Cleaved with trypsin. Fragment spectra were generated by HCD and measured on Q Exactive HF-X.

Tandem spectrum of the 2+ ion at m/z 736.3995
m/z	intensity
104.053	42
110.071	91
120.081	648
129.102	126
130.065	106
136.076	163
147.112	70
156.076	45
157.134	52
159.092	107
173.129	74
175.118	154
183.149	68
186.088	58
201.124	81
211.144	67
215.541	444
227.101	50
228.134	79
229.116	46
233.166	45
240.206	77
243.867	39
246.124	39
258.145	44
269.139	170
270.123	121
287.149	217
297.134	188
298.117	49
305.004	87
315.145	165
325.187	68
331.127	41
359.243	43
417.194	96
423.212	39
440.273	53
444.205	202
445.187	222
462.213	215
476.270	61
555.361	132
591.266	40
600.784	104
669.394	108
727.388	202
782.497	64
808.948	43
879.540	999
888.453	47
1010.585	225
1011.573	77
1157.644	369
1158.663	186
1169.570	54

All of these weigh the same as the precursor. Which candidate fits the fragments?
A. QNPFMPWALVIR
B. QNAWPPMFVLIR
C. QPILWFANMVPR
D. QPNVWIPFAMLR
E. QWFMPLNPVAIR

Pick E, QWFMPLNPVAIR. Totals of matched b and y ions: 1 for A, 2 for B, 1 for C, 1 for D and 11 for E.

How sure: near certain, 99%
Fragment assignments: y1+ 175.12, y3+ 359.24, y5+ 555.36, y6+ 669.39, y7+ 782.50, y8+ 879.54, y8++ 440.27, y9+ 1010.59, y10+ 1157.64, b2+ 315.15, b3+ 462.21, b2-H2O+ 297.13, b2-NH3+ 298.12, b3-H2O+ 444.21, b3-NH3+ 445.19, a2+ 287.15, prec-H2O++ 727.39, PL-CO internal 183.15, PL internal 211.14, LN internal 228.13, PLN internal 325.19, Imm-M 104.05, Imm-F 120.08, Imm-W 159.09